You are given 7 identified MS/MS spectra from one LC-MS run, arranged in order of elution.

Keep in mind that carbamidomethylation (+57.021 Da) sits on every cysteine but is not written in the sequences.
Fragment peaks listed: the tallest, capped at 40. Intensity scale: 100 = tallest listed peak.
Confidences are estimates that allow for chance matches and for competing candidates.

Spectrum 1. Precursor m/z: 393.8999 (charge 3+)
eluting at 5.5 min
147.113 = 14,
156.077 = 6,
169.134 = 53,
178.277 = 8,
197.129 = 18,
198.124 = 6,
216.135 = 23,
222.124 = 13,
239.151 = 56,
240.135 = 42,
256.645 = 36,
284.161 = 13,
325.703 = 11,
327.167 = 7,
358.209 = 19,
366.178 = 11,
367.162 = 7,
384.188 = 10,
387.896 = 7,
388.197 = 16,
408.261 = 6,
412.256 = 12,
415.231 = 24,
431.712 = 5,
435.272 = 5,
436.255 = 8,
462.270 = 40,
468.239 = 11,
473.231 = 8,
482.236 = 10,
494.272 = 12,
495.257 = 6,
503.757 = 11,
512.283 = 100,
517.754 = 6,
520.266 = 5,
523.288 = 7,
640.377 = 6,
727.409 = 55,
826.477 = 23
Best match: QKPVSKPGPNK - 99%
PTMs: none
Error: +0.6 ppm
Identified fragments: 147.113 [y(1)]; 169.134 [int(PV-28)]; 197.129 [int(PV)]; 198.124 [int(SK-18)]; 216.135 [int(SK)]; 239.151 [b(2)-18]; 240.135 [b(2)-17]; 256.645 [y(5)^2+]; 284.161 [int(PVS)]; 325.703 [b(6)-18^2+]; 358.209 [y(3)]; 366.178 [int(PGPN)]; 387.896 [p-18^3+]; 412.256 [int(KPVS)]; 415.231 [y(4)]; 435.272 [b(4)-18]; 436.255 [b(4)-17]; 462.270 [y(9)^2+]; 495.257 [y(5)-17]; 512.283 [y(5)]; 523.288 [b(5)-17]; 640.377 [y(6)]; 727.409 [y(7)]; 826.477 [y(8)]

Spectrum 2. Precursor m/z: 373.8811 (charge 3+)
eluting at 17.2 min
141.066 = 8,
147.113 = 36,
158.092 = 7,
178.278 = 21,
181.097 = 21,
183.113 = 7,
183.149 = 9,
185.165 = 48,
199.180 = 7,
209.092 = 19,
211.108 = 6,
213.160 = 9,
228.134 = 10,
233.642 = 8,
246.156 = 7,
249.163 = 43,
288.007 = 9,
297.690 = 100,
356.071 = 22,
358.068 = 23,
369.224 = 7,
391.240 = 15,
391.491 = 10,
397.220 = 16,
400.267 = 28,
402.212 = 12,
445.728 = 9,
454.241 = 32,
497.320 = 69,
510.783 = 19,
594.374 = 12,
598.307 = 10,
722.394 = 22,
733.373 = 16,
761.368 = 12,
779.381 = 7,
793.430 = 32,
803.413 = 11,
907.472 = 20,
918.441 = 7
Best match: VLNAQRAGYK - 99%
PTMs: none
Error: +1.6 ppm
Identified fragments: 147.113 [y(1)]; 185.165 [a(2)]; 211.108 [y(4)-17^2+]; 213.160 [b(2)]; 397.220 [y(7)^2+]; 445.728 [y(8)-17^2+]; 454.241 [y(8)^2+]; 510.783 [y(9)^2+]; 722.394 [y(6)]; 793.430 [y(7)]; 907.472 [y(8)]

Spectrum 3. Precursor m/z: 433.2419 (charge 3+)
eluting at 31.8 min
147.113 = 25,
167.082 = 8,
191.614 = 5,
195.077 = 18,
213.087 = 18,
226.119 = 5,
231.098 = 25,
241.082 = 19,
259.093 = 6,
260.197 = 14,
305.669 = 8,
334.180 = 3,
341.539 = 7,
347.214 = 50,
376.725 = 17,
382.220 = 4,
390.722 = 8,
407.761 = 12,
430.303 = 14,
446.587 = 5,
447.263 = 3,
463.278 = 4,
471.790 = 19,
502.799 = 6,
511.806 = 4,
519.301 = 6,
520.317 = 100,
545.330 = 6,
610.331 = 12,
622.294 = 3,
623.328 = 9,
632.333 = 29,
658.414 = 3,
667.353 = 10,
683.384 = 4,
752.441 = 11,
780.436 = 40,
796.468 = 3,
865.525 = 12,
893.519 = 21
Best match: EEPQRLDGLLK - 99%
PTMs: none
Error: +0.1 ppm
Identified fragments: 147.113 [y(1)]; 226.119 [int(PQ)]; 231.098 [a(2)]; 241.082 [b(2)-18]; 259.093 [b(2)]; 260.197 [y(2)]; 347.214 [y(9)^3+]; 382.220 [int(PQR)]; 407.761 [y(7)^2+]; 430.303 [y(4)]; 463.278 [y(8)-17^2+]; 471.790 [y(8)^2+]; 511.806 [y(9)-17^2+]; 520.317 [y(9)^2+]; 545.330 [y(5)]; 610.331 [int(PQRLD)]; 622.294 [b(5)-18]; 658.414 [y(6)]; 667.353 [int(PQRLDG)]

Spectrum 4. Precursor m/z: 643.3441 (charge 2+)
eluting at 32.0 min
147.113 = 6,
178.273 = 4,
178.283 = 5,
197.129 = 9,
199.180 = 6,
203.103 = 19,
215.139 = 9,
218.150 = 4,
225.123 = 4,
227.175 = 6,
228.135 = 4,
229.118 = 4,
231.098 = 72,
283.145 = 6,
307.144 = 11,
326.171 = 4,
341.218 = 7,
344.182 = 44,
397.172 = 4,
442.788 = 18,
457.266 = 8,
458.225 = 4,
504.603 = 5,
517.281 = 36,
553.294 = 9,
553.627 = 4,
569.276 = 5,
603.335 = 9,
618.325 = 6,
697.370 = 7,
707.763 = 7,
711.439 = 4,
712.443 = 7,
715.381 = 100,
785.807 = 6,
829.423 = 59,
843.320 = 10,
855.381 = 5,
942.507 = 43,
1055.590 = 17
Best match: TEILNPTPAMAK - 99%
PTMs: none
Error: -0.9 ppm
Identified fragments: 147.113 [y(1)]; 199.180 [int(IL-28)]; 203.103 [a(2)]; 218.150 [y(2)]; 227.175 [int(IL)]; 228.135 [int(LN)]; 231.098 [b(2)]; 326.171 [b(3)-18]; 341.218 [int(ILN)]; 344.182 [b(3)]; 457.266 [b(4)]; 517.281 [y(5)]; 553.294 [b(5)-18]; 569.276 [int(PTPAMA)]; 618.325 [y(6)]; 697.370 [y(7)-18]; 715.381 [y(7)]; 829.423 [y(8)]; 942.507 [y(9)]; 1055.590 [y(10)]

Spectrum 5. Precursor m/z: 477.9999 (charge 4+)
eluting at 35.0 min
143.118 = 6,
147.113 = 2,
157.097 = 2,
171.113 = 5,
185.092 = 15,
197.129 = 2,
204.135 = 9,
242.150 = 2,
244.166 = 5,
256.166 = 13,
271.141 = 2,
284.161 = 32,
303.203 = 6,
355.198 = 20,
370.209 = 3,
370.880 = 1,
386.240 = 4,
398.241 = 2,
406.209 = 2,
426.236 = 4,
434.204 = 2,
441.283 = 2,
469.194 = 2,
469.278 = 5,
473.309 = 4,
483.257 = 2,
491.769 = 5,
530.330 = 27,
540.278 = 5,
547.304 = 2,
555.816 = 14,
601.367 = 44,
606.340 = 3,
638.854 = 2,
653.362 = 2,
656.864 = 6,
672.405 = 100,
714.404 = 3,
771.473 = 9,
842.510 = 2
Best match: VGNYYTTPIYRFRMK - 90%
PTMs: none
Error: -0.6 ppm
Identified fragments: 147.113 [y(1)]; 157.097 [b(2)]; 271.141 [b(3)]; 370.880 [y(8)^3+]; 406.209 [a(4)]; 434.204 [b(4)]; 547.304 [y(8)-17^2+]; 555.816 [y(8)^2+]; 606.340 [y(9)^2+]; 656.864 [y(10)^2+]

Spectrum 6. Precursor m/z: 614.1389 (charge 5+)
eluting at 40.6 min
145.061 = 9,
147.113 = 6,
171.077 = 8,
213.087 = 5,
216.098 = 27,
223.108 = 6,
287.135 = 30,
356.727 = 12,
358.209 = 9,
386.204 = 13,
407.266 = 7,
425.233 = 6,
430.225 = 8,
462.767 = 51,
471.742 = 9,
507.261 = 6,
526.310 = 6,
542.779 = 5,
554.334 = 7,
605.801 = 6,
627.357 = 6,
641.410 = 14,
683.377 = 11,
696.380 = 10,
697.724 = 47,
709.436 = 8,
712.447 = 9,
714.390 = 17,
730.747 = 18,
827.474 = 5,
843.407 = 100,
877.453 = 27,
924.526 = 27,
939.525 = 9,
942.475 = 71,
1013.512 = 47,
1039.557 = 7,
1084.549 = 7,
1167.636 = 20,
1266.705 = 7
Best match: QRQLTSYVGSVRPLVTELDPDAPIRQK - 90%
PTMs: none
Error: -1.3 ppm
Identified fragments: 147.113 [y(1)]; 356.727 [y(6)^2+]; 430.225 [b(7)-18^2+]; 462.767 [y(8)^2+]; 526.310 [b(4)]; 627.357 [b(5)]; 641.410 [y(5)]; 696.380 [b(6)-18]; 697.724 [y(19)^3+]; 712.447 [y(6)]; 714.390 [b(6)]; 730.747 [y(20)^3+]; 827.474 [y(7)]; 877.453 [b(7)]; 924.526 [y(8)]; 1039.557 [y(9)]
Further peaks fit a co-eluting peptide: SGAAVCEFFLK/2 at m/z 614.81, with 145.061 [b(2)]; 216.098 [b(3)]; 287.135 [b(4)]; 386.204 [b(5)]; 407.266 [y(3)]; 554.334 [y(4)]; 683.377 [y(5)]; 843.407 [y(6)]; 942.475 [y(7)]; 1013.512 [y(8)]; 1084.549 [y(9)]

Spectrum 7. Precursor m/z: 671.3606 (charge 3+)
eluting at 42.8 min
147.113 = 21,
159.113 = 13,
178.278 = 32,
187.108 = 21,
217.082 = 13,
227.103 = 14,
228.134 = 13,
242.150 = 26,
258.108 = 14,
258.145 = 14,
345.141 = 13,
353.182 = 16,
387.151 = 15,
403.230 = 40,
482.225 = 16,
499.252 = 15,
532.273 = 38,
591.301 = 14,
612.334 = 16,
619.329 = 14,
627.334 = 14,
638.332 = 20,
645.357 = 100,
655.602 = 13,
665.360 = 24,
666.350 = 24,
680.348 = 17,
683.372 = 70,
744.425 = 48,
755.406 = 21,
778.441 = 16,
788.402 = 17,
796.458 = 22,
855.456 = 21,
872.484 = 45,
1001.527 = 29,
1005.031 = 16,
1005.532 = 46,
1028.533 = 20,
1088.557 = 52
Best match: QLQELALQSEQVLEGAQK - 99%
PTMs: none
Error: +0.7 ppm
Identified fragments: 147.113 [y(1)]; 217.082 [int(SE)]; 228.134 [int(QV)]; 242.150 [b(2)]; 258.108 [int(QE)]; 258.145 [y(2)-17]; 345.141 [int(QSE)]; 353.182 [b(3)-17]; 403.230 [y(4)]; 482.225 [b(4)-17]; 499.252 [b(4)]; 532.273 [y(5)]; 612.334 [b(5)]; 645.357 [y(6)]; 665.360 [y(12)^2+]; 666.350 [b(6)-17]; 683.372 [b(6)]; 744.425 [y(7)]; 778.441 [b(7)-18]; 796.458 [b(7)]; 855.456 [y(8)-17]; 872.484 [y(8)]; 1001.527 [y(9)]; 1088.557 [y(10)]

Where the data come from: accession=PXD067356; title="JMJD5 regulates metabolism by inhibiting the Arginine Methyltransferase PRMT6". Organisms in this study: Homo sapiens and Mus musculus. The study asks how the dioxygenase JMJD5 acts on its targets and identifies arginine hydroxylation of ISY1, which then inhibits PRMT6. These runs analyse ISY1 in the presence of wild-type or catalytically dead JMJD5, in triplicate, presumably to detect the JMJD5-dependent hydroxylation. Conditions of this sample: genotype: JMJD5 wild type. Cleavage enzyme: trypsin. Measured on Orbitrap Fusion Lumos (HCD).